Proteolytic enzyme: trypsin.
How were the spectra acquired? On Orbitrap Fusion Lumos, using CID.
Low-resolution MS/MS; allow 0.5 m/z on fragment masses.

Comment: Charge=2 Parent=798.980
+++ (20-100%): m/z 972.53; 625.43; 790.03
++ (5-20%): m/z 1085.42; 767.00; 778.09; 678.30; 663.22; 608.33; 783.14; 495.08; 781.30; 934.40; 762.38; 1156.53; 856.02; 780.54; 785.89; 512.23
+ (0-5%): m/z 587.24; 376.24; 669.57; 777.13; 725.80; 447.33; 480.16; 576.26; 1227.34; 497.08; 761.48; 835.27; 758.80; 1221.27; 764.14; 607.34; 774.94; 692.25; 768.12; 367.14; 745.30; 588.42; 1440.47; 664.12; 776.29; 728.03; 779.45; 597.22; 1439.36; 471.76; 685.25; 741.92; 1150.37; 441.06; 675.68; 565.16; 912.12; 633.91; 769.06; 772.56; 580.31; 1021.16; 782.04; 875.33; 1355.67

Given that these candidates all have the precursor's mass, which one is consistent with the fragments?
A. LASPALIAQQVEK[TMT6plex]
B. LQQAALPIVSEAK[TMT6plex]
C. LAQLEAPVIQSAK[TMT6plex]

The answer is B, LQQAALPIVSEAK[TMT6plex]. Matched b and y fragment ions: 3 for A, 20 for B and 4 for C.

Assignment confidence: 0.99
Matched peaks: 376.24 [y_1 +K[TMT6plex]], 447.33 [y_2 +A], 576.26 [y_3 +E], 663.22 [y_4 +S], 762.38 [y_5 +V], 972.53 [y_7 +PI], 1085.42 [y_8 +L], 1156.53 [y_9 +A], 678.30 [y_11^2 +QA], 441.06 [b_4], 512.23 [b_5 +A], 625.43 [b_6 +L], 934.40 [b_9 +PIV], 745.30 [y_5-NH3], 495.08 [b_5-NH3], 607.34 [b_6-H2O], 608.33 [b_6-NH3], 790.03 [p-H2O^2], 664.12 [y_4 M+1]